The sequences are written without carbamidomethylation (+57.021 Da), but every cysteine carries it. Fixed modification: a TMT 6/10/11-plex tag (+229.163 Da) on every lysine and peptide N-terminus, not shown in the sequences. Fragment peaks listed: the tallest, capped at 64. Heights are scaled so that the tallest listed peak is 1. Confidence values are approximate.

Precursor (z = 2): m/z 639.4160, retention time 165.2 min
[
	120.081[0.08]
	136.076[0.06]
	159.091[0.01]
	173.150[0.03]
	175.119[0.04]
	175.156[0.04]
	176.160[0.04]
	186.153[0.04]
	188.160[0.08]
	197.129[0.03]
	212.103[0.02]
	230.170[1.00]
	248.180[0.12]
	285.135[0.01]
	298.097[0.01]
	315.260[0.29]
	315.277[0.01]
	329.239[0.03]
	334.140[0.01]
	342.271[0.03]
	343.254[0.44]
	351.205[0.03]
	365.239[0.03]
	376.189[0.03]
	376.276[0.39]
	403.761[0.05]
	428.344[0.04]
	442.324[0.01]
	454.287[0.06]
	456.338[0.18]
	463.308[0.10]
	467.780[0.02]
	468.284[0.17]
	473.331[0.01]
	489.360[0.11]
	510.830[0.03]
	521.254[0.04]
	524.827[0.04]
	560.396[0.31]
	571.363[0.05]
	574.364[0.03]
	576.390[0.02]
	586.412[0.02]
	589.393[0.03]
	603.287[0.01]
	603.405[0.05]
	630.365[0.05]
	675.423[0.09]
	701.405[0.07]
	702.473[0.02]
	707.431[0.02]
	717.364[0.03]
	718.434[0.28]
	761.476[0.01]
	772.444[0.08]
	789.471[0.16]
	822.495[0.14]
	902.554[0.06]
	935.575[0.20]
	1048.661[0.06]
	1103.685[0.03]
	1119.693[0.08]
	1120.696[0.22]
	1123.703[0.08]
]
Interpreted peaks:
mz,ion
120.081,Imm-F
230.170,cleaved tag
315.260,a1+
334.140,internal FDA
343.254,b1+
376.189,internal IFD
376.276,y1+
428.344,a2+
456.338,b2+
489.360,y2+
560.396,y3+
603.405,b3+
675.423,y4+
718.434,b4+
761.476,a5+
789.471,b5+
822.495,y5+
902.554,b6+
935.575,y6+
Proposed peptide: IIFDALK
Assignment confidence: very high, 99%
Not ruled out: none
Modifications: only the fixed ones | Calculated mass: 1276.8161 Da | Mass error: +1.1 ppm | Bonds covered: 6 of 6 | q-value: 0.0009 | Species: Homo sapiens | Precursor neutral mass: 1276.817 Da

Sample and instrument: The sample was prepared from Homo sapiens. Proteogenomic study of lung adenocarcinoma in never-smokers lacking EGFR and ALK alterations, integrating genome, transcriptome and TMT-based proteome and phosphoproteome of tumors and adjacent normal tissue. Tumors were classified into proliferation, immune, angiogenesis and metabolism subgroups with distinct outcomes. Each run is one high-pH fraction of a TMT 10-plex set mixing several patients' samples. Experimental condition: material: lung tissue; clinical group: never-smoker lung adenocarcinoma without EGFR or ALK alteration; extract: tryptic peptides, high-pH reversed-phase fraction, global proteome; fraction: 2. Proteins were cut into peptides with trypsin. Which instrument and fragmentation? Q Exactive and HCD.